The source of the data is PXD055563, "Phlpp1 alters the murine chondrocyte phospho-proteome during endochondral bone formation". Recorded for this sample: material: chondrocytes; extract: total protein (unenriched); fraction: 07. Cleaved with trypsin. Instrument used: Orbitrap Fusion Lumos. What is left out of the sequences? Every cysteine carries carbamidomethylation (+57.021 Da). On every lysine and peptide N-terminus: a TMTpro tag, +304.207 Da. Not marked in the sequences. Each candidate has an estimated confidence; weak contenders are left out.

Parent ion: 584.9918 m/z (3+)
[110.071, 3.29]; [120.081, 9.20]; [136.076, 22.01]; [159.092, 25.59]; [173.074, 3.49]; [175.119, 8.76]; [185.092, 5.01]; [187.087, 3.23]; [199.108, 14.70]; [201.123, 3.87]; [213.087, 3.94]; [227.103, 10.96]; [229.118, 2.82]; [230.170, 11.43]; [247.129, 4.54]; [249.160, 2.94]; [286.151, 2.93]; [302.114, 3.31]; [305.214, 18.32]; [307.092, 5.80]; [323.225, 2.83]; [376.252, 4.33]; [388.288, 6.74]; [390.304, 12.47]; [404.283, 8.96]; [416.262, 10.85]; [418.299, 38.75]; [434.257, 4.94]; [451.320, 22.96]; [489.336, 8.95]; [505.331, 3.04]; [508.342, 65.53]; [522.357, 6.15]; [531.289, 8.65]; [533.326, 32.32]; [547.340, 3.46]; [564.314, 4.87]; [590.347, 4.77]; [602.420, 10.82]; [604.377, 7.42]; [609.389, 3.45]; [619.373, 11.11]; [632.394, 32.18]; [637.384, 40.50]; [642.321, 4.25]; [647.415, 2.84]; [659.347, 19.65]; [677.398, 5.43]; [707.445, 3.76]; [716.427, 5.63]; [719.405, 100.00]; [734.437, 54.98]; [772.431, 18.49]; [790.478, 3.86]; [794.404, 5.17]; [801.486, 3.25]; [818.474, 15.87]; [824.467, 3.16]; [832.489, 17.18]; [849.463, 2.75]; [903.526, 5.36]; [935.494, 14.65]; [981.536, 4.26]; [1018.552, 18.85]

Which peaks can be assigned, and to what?
b2	533.326
b3	632.394
immonium W	159.092
immonium Y	136.076
y5	659.347
y6	772.431
whole tag	305.214
b4	818.474
y7	935.494
y3	416.262
b1	404.283
y1	175.119
y4	531.289
b5	981.536
y5-NH3	642.321
a4	790.478
a2	505.331
y2-NH3	286.151

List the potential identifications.
VEVWYIQDLQR (99%)

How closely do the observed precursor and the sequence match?
m/z (calc) = 584.9916; error = +0.3 ppm.

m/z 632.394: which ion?
m/z 632.394: b3, the first 3 residues (VEV), charge 1+.

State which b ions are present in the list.
b1, b2, b3, b4 and b5.

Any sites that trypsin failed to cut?
None present.